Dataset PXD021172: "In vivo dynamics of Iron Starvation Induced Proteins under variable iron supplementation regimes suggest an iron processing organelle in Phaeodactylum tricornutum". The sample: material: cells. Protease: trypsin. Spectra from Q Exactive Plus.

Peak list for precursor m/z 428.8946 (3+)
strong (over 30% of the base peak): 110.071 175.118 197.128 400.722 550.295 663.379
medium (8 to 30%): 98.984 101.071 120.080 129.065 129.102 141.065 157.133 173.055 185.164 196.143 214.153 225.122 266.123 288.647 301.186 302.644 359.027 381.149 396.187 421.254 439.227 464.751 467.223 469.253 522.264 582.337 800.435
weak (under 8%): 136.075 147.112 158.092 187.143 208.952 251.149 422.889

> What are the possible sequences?
1) QLDGAHLEFVR [0.99]

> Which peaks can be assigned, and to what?
y1 = 175.12 | y3 = 421.25 | y4 = 550.30 | y5 = 663.38 | y6 = 800.44 | y6(2+) = 400.72 | y8(2+) = 464.75 | y9(2+) = 522.26 | y1-NH3 = 158.09 | b2-NH3 = 225.12 | b4-H2O = 396.19 | b5-H2O = 467.22 | b6-H2O(2+) = 302.64 | a1 = 101.07 | a2 = 214.15 | p-H2O(3+) = 422.89 | internal GA = 129.07 | internal DG = 173.06 | internal HL = 251.15 | internal GAH = 266.12 | internal DGAH = 381.15 | imm H = 110.07 | imm F = 120.08

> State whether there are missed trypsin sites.
It has none.

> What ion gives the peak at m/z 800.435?
m/z 800.435 is y6: the last 6 residues (HLEFVR), charge 1+.

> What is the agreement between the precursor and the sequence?
m/z (calc) = 428.8947; error = -0.2 ppm.